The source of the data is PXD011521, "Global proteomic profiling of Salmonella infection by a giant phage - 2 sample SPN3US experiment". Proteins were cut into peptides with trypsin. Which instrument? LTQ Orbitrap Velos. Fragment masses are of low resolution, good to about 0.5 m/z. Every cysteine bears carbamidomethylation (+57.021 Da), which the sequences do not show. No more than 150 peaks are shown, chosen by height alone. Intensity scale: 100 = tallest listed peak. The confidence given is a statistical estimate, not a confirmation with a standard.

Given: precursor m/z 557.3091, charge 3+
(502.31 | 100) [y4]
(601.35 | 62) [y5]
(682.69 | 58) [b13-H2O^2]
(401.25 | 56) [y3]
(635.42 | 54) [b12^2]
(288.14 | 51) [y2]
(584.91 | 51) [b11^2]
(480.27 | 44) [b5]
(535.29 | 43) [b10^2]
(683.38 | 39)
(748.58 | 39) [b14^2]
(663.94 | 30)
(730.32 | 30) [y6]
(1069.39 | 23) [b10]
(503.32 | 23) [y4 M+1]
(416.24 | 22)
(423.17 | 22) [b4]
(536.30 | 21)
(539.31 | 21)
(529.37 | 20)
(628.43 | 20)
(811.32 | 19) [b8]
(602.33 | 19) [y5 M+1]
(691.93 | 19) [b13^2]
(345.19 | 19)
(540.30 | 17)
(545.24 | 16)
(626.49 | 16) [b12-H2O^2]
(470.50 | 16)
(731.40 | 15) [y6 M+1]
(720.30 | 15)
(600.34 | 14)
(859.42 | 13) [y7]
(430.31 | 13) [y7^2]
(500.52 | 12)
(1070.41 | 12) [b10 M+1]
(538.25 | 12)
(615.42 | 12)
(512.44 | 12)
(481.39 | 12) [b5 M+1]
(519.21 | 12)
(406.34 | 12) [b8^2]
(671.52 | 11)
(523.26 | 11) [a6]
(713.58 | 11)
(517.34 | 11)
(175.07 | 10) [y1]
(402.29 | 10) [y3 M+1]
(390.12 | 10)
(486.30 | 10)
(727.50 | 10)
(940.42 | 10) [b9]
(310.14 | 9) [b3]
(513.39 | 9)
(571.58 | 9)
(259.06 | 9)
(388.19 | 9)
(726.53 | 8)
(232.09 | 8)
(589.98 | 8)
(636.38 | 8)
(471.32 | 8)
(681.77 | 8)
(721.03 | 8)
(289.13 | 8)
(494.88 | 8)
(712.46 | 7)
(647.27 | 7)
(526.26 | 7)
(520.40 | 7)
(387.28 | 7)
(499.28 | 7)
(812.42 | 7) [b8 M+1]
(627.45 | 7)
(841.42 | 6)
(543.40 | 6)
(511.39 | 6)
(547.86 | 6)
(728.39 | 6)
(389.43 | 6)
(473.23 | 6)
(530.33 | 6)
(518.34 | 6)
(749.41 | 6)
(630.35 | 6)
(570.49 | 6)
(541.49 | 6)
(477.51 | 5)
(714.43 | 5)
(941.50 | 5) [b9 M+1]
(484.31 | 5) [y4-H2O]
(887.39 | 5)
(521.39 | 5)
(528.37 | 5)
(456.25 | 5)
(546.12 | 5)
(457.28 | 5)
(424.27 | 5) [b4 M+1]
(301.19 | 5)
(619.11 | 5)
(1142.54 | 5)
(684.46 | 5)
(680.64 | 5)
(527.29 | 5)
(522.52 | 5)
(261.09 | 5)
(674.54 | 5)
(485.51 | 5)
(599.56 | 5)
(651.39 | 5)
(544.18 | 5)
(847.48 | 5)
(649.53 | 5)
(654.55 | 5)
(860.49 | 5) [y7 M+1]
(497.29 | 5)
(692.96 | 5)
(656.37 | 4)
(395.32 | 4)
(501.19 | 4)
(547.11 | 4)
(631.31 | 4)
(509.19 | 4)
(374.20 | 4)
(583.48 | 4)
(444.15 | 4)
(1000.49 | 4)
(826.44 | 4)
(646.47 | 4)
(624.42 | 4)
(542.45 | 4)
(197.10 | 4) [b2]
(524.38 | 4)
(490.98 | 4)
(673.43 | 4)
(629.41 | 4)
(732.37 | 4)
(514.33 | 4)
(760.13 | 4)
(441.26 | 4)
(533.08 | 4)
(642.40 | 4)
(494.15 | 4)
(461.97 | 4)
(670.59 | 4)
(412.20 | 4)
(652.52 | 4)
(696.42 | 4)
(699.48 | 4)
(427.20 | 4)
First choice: [+26.0157]-IGIIGAMEEEVTLLR (probable)
Monoisotopic mass: 1668.9120 Da; Backbone bonds with an ion: 11 of 14; Measured neutral mass: 1668.905 Da